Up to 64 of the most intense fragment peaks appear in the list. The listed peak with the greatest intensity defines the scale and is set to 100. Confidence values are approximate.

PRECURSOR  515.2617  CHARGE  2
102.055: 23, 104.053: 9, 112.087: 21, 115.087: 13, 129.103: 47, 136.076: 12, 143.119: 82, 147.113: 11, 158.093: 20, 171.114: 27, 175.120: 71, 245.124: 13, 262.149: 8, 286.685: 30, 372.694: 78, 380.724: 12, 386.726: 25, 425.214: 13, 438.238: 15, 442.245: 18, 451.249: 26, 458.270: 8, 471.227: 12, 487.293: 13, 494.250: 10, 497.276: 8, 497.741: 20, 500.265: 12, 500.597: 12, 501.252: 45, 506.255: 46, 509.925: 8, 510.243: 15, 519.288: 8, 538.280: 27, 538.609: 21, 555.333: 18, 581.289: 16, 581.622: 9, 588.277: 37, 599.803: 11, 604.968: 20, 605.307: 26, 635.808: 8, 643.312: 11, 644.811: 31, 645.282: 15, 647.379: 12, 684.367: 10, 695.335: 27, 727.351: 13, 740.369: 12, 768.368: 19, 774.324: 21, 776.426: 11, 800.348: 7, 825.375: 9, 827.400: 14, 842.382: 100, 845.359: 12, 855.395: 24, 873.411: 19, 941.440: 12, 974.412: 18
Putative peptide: AVDRYYSR - 99%
PTMs: none | Chemical formula: C45H68N14O14 | Calculated monoisotopic mass: 1028.5039 Da | Backbone bonds with an ion: 6 of 7 | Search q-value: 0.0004 | Protein: Type II secretion system protein E (DEACI_1506, A0A8S0VX44) | Precursor neutral mass: 1028.509 Da | Stretches of unproven order: A1-V2
Annotation: 842.382 (y6-17), 143.119 (a2), 372.694 (y5(2+)), 175.120 (y1), 506.255 (precursor-18(2+)), 588.277 (y4), 171.114 (b2), 605.307 (b5), 855.395 (b7), 112.087 (R-17 immonium), 158.093 (y1-17), 768.368 (b6), 442.245 (b4), 245.124 (y2-17), 425.214 (y3), 727.351 (y5-17), 740.369 (a6), 941.440 (y7-17), 136.076 (Y immonium), 471.227 (y7-17(2+)), 262.149 (y2)
Looks chimeric with: TREEEEAELQRR, charge 3, m/z 515.93; its peaks: 645.282 (b5), 774.324 (b6), 845.359 (b7), 974.412 (b8)

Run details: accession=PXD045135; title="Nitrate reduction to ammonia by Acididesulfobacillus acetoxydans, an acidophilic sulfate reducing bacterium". The sample analysed here came from Acididesulfobacillus acetoxydans. The sample: strain: DSM 29876; material: cells; medium: anoxic basal medium with glycerol and yeast extract; time: mid-exponential phase; treatment: nitrate as electron acceptor (20 mM nitrate). The protein sample was treated with trypsin for digestion. Acquisition: HCD on Orbitrap Exploris 480.